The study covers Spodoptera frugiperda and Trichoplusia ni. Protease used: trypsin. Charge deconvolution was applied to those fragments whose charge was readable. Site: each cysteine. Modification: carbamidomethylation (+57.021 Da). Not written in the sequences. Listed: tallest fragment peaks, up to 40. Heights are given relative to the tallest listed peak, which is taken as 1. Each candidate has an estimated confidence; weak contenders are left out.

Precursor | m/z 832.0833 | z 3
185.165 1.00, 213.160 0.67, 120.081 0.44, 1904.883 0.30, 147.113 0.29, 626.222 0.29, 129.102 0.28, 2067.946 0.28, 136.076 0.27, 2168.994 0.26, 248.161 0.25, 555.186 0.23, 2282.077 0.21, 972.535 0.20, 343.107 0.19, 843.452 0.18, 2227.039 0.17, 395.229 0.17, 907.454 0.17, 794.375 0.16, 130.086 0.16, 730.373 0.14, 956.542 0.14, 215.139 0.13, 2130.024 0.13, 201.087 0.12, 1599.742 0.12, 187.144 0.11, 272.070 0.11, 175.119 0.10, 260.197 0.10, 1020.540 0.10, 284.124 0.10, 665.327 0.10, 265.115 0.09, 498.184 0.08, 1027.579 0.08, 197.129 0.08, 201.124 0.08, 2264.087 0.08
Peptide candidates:
1. LVLTYGTFGIRPDTEECFFTK 45%
2. LVLTYGTFGLRPDTEECFFTK 45%
Observed mass: 2493.228 Da
Identified fragments (top candidate):
ion	m/z
F immonium	120.081
y_1-H2O+	129.102
y_1-NH3+	130.086
Y immonium	136.076
y_1+	147.113
a_2+	185.165
LT-CO internal	187.144
LT-H2O internal	197.129
b_2+	213.160
LT internal	215.139
y_2+	248.161
y_3+	395.229
y_13+	1599.742
y_16+	1904.883
y_17+	2067.946
y_18+	2168.994
y_19-H2O+	2264.087
y_19+	2282.077